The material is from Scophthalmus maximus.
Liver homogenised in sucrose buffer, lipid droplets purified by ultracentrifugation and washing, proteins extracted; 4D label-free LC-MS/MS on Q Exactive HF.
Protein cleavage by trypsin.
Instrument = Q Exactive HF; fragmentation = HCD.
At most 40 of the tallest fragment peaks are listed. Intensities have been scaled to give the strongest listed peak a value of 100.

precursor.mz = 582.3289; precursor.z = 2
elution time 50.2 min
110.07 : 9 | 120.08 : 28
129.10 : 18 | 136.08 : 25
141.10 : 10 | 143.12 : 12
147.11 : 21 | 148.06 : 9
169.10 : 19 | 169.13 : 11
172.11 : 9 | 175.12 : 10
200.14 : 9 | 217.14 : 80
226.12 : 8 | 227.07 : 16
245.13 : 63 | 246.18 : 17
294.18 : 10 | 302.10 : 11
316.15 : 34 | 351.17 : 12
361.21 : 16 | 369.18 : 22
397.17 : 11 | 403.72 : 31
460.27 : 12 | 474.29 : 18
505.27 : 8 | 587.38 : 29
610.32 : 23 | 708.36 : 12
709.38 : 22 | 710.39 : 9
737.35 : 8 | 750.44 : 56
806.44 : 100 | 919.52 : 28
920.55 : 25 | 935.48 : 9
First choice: MILPVGASTFK
ID confidence: confident
Could also be: none
Modified residues: none; Elemental formula: C54H90N12O14S; Error: +1.1 ppm; Explained intensity: 47%; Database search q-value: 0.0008; Peptide ends: one end was not made by the enzyme; Order not fixed by the main ion series: M1-I2, P4-V5, G6-T9
Interpreted peaks: 147.11 is y1 | 294.18 is y2 | 610.32 is y6 | 806.44 is y8 | 403.72 is y8++ | 919.52 is y9 | 460.27 is y9++ | 245.13 is b2 | 129.10 is y1-H2O | 217.14 is a2 | 120.08 is F immonium